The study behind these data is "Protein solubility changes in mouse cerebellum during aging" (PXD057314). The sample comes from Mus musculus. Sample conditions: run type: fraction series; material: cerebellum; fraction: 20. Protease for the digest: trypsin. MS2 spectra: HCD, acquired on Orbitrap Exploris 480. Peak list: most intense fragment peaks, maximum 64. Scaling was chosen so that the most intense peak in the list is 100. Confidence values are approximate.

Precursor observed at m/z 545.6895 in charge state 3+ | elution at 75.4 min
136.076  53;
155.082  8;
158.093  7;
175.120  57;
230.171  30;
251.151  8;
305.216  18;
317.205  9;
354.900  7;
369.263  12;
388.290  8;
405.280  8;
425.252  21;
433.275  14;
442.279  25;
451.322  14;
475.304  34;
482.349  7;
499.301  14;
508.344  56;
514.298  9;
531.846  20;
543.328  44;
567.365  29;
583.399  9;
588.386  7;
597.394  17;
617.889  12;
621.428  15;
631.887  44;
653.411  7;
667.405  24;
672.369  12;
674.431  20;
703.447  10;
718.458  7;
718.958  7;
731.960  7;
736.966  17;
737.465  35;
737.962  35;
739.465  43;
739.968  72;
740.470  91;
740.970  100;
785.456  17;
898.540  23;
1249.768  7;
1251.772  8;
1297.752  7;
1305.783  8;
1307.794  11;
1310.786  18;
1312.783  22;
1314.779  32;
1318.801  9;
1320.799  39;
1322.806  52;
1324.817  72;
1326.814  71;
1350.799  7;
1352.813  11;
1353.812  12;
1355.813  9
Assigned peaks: 175.120: y(1), 442.279: y(4), 543.328: y(5), 672.369: y(6), 785.456: y(7), 898.540: y(8), 369.263: b(1)(2+), 482.349: b(3)(2+), 597.394: b(5)(2+), 674.431: b(7)(2+), 158.093: y(1)-NH3, 425.252: y(4)-NH3, 588.386: b(5)-H2O(2+), 305.216: intact tag
Possible peptides: {"[+304.2071]-K[+304.2071]IIETPGIR": "99%"}
PTMs: a TMTpro tag on the N-terminus and a TMTpro tag on K1
Elemental formula: C62[13C]14H133N15[15N]4O19
Theoretical neutral mass: 1634.0376 Da
Precursor error: +5.5 ppm
Share of listed intensity explained: 19%
Bond coverage: 7 of 8
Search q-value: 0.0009
Neutral mass: 1634.047 Da
Order not shown by the fragments: P6-G7